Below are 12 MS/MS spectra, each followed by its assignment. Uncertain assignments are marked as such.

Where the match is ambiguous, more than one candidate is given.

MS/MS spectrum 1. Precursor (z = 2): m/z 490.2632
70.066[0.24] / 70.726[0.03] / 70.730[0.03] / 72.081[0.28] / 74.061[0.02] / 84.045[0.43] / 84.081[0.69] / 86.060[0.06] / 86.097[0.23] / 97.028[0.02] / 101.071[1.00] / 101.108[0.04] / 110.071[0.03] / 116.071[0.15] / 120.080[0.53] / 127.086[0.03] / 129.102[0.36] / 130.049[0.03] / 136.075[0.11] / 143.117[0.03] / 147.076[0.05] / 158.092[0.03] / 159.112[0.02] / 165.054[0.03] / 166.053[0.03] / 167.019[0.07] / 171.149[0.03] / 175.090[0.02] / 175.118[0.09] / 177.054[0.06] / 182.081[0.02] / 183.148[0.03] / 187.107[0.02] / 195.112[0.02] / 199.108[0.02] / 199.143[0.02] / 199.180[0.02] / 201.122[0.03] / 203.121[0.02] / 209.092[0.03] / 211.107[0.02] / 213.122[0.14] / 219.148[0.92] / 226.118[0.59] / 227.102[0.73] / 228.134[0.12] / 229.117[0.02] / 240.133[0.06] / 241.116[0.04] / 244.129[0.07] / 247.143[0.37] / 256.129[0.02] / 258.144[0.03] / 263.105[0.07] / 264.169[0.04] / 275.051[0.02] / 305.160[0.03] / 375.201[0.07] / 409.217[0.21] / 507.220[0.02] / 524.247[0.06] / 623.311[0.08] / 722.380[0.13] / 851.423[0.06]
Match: KEVVDSFR [0.95]
Fragment matches: y(1) +R 175.118, y(3) +SF 409.217, y(4) +D 524.247, y(5) +V 623.311, y(6) +V 722.380, y(7) +E 851.423, b(2) +KE 258.144, y(1)-17 158.092, y(2)-17 305.160, y(4)-17 507.220, b(2)-18 240.133, b(2)-17 241.116, a(1) 101.108, imm. V 72.081, imm. E-18 84.045, imm. K-17 84.081, imm. F 120.080

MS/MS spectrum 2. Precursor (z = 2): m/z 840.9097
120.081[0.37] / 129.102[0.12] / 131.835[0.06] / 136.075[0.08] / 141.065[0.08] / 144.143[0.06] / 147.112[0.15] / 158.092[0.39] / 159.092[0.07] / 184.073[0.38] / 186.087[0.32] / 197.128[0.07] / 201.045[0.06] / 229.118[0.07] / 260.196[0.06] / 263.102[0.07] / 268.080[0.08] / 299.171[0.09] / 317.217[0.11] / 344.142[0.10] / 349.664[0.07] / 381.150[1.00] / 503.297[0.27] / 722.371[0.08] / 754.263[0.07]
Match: NALDDVSSDFLWGLK at M+1 [0.85] / something else [0.15]
Fragment matches: y(1) +K 147.112, y(2) +L 260.196, y(3) +G 317.217, y(4) +W 503.297, b(2) +NA 186.087, b(3) +L 299.171, y(1)-18 129.102, a(2) 158.092, int LD 229.118, int DF 263.102, int LDD 344.142, imm. F 120.081, imm. W 159.092

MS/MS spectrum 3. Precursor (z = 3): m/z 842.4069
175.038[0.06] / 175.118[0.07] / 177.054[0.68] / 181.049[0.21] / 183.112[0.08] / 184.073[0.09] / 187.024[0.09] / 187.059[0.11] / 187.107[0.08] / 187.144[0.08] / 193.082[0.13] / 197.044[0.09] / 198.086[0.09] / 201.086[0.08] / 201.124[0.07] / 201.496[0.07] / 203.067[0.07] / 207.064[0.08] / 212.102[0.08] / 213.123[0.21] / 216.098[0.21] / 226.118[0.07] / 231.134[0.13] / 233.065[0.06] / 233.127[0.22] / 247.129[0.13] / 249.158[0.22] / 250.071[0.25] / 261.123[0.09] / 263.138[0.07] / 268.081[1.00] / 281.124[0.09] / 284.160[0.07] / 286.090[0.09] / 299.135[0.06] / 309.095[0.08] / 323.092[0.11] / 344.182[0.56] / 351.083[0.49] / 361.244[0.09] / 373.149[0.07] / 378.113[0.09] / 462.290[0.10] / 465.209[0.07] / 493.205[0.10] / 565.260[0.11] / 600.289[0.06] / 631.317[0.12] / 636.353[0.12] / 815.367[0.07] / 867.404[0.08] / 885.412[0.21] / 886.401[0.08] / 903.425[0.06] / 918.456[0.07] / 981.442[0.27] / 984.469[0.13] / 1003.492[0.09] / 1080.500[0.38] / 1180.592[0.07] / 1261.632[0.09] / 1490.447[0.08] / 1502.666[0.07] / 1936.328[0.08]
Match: YIAHTDTTVNTQVVDDDSSTTLK at M+1 [0.85] / YIAHTDTTVN(deam)TQVVDDDSSTTLK [0.05]
The extra dalton could be deamidation or an isotope peak.
Fragment matches under the best match: y(3) +TLK 361.244, y(4) +T 462.290, y(6) +SS 636.353, y(9) +DDD 981.442, y(10) +V 1080.500, b(8) 903.425, b(8)-18 885.412, b(9)-18 984.469, b(11)-18(2+) 600.289, a(2) 249.158

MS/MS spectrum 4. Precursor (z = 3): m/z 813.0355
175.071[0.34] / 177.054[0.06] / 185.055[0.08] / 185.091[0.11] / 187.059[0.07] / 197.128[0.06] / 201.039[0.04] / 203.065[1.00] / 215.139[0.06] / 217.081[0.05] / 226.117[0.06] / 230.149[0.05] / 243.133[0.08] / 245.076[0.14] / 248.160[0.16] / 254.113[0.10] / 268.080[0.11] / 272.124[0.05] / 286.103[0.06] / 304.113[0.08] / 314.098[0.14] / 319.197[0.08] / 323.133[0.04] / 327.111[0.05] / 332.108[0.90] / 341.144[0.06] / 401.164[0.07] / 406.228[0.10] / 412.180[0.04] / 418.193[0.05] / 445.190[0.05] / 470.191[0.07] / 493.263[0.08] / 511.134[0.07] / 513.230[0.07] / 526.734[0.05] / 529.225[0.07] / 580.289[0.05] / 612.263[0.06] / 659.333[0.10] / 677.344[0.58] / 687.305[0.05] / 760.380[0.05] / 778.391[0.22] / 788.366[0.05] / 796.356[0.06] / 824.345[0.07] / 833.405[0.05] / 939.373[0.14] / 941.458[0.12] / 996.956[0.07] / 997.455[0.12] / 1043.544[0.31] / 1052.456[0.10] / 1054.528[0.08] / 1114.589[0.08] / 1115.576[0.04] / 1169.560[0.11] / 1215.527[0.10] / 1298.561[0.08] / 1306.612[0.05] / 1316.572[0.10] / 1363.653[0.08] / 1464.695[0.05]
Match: SDELPSSEQTGHDLYTPSSSATK [0.99]
Fragment matches: y(2) +TK 248.160, y(3) +A 319.197, y(4) +S 406.228, y(5) +S 493.263, y(6) +S 580.289, y(7) +P 677.344, y(8) +T 778.391, y(9) +Y 941.458, y(10) +L 1054.528, y(11) +D 1169.560, y(12) +H 1306.612, y(13) +G 1363.653, y(14) +T 1464.695, y(19)(2+) 996.956, b(2) +SD 203.065, b(3) +E 332.108, b(4) +L 445.190, y(2)-18 230.149, y(7)-18 659.333, y(8)-18 760.380, y(15)-17(2+) 788.366, b(2)-18 185.055, b(3)-18 314.098, a(2) 175.071, a(3) 304.113, int PS 185.091, int EL-28 215.139, int SE 217.081, int EL 243.133, int DE 245.076, int PSS-18 254.113, int PSS 272.124, int PSSE 401.164, int PSSEQ 529.225, y(19)(2+) 13C 997.455

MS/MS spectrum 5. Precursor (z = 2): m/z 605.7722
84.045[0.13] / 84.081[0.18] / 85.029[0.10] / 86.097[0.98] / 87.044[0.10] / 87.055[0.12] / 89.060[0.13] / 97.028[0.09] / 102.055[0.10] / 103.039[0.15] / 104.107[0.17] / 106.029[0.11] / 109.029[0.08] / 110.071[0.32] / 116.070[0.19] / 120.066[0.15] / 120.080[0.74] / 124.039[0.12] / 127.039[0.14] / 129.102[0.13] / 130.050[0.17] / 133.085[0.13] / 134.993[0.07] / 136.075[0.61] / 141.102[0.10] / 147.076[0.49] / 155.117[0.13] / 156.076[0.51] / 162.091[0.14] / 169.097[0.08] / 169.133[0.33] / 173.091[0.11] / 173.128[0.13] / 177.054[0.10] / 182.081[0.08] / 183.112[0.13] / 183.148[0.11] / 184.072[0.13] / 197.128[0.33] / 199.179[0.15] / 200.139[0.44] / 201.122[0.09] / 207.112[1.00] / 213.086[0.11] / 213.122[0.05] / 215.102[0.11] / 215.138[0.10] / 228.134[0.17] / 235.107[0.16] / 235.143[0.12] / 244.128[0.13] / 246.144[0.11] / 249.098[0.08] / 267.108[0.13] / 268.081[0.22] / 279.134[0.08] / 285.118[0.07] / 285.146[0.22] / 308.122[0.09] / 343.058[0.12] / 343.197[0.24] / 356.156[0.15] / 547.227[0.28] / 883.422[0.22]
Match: SFSGYVDVAEH [0.35] / something else [0.65]
Fragment matches: y(1) +H 156.076, y(2) +E 285.118, y(3) +A 356.156, b(2) +SF 235.107, y(2)-18 267.108, a(2) 207.112, int SGY 308.122, imm. E-18 84.045, imm. E 102.055, imm. H 110.071, imm. F 120.080, imm. Y 136.075

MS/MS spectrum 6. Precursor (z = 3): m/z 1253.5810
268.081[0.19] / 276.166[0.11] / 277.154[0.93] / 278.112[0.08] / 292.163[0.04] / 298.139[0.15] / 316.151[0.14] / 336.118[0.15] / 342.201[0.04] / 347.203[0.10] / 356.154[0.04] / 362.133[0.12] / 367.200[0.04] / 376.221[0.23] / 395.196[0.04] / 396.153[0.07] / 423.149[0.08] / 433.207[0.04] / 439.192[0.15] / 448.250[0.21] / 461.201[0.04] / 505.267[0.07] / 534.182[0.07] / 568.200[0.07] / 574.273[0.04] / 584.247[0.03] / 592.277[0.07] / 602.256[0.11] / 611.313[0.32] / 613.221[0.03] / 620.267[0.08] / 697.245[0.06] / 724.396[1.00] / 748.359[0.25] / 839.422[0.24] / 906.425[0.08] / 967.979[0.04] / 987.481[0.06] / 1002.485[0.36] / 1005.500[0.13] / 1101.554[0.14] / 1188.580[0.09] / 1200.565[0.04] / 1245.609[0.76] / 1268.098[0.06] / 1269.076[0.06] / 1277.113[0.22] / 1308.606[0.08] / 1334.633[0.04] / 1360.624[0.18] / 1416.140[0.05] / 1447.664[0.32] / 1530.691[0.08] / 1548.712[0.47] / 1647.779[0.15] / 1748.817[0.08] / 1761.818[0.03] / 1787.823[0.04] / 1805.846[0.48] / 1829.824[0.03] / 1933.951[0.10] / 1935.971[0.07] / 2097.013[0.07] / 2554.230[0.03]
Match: YIVESYGDYN(deam)PGSGGTYKGTVTSDGSVYDIYTATR at M+1 [0.55] / YIVESYGDYNPGSGGTYKGTVTSDGSVYDIYTATR at M+2 [0.35]
The extra dalton could be deamidation or an isotope peak.
Fragment matches under the best match: y(2) +TR 276.166, y(3) +A 347.203, y(4) +T 448.250, y(5) +Y 611.313, y(6) +I 724.396, y(7) +D 839.422, y(8) +Y 1002.485, y(9) +V 1101.554, y(10) +S 1188.580, y(11) +G 1245.609, y(12) +D 1360.624, y(13) +S 1447.664, y(14) +T 1548.712, y(15) +V 1647.779, y(16) +T 1748.817, y(17) +G 1805.846, y(18) +K 1933.951, y(19) +Y 2097.013, y(25)(2+) 1277.113, y(27)(2+) +YN(deam) 1416.140, b(2) +YI 277.154, b(3) +V 376.221, b(4) +E 505.267, y(14)-18 1530.691, y(17)-18 1787.823, y(25)-18(2+) 1268.098, int YK 292.163, int VES-18 298.139, int VES 316.151, int YGD 336.118, int IVE 342.201, int PGSGG 356.154, int SYGD 423.149

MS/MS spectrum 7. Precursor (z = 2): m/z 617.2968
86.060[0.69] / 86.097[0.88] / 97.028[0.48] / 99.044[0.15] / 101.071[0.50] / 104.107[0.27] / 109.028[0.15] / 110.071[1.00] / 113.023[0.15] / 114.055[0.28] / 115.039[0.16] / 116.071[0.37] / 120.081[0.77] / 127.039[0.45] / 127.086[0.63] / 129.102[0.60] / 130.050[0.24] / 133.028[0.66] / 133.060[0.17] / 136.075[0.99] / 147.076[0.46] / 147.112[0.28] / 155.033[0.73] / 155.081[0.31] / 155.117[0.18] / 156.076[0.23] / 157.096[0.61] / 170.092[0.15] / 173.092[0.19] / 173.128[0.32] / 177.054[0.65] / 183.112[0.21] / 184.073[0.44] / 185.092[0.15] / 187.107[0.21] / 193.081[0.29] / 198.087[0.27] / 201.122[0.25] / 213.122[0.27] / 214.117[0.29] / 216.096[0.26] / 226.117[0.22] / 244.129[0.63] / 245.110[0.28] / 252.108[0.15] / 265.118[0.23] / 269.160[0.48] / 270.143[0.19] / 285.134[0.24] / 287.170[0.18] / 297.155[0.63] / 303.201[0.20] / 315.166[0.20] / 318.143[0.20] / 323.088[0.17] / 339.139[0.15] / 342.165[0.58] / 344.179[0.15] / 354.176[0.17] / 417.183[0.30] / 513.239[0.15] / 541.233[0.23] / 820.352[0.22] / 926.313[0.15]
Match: VGGTVTTSNHFN [0.70] / something else [0.30]
Fragment matches: y(1) +N 133.060, y(3) +HF 417.183, y(7) 820.352, b(2) +VG 157.096, b(3) +G 214.117, b(4) +T 315.166, b(4)-18 297.155, a(2) 129.102, a(4) 287.170, int GGT-18 198.087, int GGT 216.096, int SNH 339.139, imm. H 110.071, imm. F 120.081

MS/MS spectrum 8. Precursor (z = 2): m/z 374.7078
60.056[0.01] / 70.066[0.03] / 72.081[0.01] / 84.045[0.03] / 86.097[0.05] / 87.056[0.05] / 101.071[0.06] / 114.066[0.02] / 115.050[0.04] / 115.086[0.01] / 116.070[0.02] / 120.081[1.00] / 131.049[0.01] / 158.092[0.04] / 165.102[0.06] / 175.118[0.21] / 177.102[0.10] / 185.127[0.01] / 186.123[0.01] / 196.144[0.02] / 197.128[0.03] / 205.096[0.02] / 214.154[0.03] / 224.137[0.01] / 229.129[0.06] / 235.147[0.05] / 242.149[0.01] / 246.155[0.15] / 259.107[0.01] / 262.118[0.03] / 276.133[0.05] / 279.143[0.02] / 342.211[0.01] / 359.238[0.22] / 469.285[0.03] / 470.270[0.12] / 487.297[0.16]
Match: GGFQIAR [0.98]
Fragment matches: y(1) +R 175.118, y(2) +A 246.155, y(3) +I 359.238, y(4) +Q 487.297, b(2) +GG 115.050, b(3) +F 262.118, y(1)-17 158.092, y(2)-17 229.129, y(3)-17 342.211, y(4)-18 469.285, y(4)-17 470.270, a(2) 87.056, int GF-28 177.102, int IA 185.127, int GF 205.096, int QI-28 214.154, int QI 242.149, int FQ 276.133, imm. Q-17 84.045, imm. L/I 86.097, imm. Q 101.071, imm. F 120.081

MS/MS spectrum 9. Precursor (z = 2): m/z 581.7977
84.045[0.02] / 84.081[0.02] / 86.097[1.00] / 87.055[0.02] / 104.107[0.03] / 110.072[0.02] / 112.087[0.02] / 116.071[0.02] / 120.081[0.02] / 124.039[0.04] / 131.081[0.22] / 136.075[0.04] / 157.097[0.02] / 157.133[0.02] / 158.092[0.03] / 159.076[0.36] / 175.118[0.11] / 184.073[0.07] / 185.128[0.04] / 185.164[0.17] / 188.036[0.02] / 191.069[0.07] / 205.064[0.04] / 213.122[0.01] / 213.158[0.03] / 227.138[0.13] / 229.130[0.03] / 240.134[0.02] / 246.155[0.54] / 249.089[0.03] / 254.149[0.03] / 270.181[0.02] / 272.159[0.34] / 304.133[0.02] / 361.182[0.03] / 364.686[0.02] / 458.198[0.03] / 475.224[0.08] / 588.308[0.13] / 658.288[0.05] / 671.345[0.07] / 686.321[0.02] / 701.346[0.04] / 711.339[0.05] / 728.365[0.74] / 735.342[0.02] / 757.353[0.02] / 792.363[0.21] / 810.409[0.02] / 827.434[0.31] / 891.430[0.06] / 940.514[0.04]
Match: SALVGM(ox)LNDAR [0.99]
Fragment matches: y(1) +R 175.118, y(2) +A 246.155, y(3) +D 361.182, y(4) +N 475.224, y(5) +L 588.308, y(6) +M(ox) 735.342, y(7) +G 792.363, y(8) +V 891.430, b(2) +SA 159.076, b(3) +L 272.159, y(1)-17 158.092, y(2)-17 229.130, y(4)-17 458.198, y(6)-64 671.345, y(7)-64 728.365, y(8)-64 827.434, y(9)-64 940.514, b(3)-18 254.149, a(2) 131.081, int VG 157.097, int AL-28 157.133, int AL 185.128, int LV-28 185.164, int GM(ox) 205.064, int LV 213.158, int LVG 270.181, int VGM(ox) 304.133, imm. L/I 86.097, imm. N 87.055, imm. R-17 112.087

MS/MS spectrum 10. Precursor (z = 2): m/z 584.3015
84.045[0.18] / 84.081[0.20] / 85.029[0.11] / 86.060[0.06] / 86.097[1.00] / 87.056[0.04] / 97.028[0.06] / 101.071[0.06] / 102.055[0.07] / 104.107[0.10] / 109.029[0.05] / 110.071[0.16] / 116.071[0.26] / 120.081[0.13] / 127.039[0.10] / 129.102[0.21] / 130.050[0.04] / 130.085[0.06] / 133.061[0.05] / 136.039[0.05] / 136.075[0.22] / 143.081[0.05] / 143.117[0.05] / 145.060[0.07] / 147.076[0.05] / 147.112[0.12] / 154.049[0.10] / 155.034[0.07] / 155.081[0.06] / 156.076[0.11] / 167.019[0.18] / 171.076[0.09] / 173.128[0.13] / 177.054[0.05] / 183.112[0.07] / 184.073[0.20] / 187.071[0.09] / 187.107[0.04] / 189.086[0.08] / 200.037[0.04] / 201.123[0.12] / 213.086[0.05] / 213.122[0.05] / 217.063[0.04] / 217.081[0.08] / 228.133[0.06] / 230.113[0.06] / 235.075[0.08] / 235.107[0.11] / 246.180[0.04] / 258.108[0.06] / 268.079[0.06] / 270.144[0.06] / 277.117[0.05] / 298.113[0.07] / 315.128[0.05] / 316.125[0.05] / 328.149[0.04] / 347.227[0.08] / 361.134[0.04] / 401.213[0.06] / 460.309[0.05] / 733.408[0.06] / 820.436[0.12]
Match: ISM(ox)SGTDITVK [0.95]
Fragment matches: y(1) +K 147.112, y(2) +V 246.180, y(3) +T 347.227, y(4) +I 460.309, y(7) +GTD 733.408, y(8) +S 820.436, b(2) +IS 201.123, y(1)-18 129.102, y(1)-17 130.085, b(2)-18 183.112, a(2) 173.128, int SGTD 361.134, imm. K-17 84.081, imm. L/I 86.097

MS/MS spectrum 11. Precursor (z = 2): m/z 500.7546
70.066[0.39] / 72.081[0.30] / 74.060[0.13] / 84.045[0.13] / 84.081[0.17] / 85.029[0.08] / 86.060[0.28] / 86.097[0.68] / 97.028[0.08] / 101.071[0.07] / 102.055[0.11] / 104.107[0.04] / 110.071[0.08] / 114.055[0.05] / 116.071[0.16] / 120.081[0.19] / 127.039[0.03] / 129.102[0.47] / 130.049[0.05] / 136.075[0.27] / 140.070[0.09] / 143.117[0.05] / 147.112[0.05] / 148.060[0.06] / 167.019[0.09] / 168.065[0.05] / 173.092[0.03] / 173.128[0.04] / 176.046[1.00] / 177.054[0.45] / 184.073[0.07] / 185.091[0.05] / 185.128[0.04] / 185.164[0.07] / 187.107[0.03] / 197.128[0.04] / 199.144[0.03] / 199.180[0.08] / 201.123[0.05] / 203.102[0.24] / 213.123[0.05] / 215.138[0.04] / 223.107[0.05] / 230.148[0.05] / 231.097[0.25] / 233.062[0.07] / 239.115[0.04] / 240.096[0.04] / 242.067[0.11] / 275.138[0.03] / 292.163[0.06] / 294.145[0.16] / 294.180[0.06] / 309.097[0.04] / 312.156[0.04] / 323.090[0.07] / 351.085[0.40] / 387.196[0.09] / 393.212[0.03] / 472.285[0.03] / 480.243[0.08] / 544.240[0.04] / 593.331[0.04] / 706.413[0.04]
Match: TELLSYM(ox)K [0.35] / something else [0.65]
Fragment matches: y(1) +K 147.112, y(2) +M(ox) 294.145, y(4) +SY 544.240, b(2) +TE 231.097, y(1)-18 129.102, y(2)-64 230.148, y(3)-64 393.212, y(4)-64 480.243, y(5)-64 593.331, y(6)-64 706.413, a(1) 74.060, a(2) 203.102, imm. E-18 84.045, imm. K-17 84.081, imm. L/I 86.097, imm. E 102.055, imm. Y 136.075

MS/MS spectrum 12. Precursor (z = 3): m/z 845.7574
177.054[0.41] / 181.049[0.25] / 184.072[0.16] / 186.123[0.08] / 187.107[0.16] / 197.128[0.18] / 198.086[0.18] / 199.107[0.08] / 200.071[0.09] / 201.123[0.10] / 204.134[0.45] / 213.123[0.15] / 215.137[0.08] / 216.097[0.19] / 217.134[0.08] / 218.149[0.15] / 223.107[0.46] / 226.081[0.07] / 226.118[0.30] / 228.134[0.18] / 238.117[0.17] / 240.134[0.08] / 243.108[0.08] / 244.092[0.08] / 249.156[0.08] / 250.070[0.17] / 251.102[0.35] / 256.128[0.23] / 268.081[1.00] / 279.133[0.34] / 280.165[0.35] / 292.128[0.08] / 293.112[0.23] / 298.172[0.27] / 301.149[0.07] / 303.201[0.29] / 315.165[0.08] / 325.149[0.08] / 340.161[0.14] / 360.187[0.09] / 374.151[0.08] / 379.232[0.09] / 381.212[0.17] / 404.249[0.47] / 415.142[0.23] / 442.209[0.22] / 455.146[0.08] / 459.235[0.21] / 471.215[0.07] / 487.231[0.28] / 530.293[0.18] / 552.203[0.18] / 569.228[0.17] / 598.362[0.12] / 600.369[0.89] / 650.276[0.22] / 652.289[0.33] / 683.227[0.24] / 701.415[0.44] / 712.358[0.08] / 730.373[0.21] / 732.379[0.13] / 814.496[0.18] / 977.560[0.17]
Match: SKGSAVTTPQNNDEEYLTPVTVGK [0.90]
Fragment matches: y(2) +GK 204.134, y(3) +V 303.201, y(4) +T 404.249, y(6) +PV 600.369, y(7) +T 701.415, y(8) +L 814.496, y(9) +Y 977.560, b(4) 360.187, b(6) +AV 530.293, b(8) +TT 732.379, y(2)-18 186.123, y(2)-17 187.107, b(2)-17 199.107, b(3)-17 256.128, int GSA-18 198.086, int GSA 216.097, int TPV-18 280.165, int TPV 298.172, int GSAV 315.165, int PQN 340.161, int PQNND 569.228

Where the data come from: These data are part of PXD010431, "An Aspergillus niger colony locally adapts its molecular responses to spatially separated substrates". Taxon: Aspergillus niger. Sample conditions: extract: tryptic peptides. The protein sample was treated with trypsin for digestion. The instrument used was Q Exactive.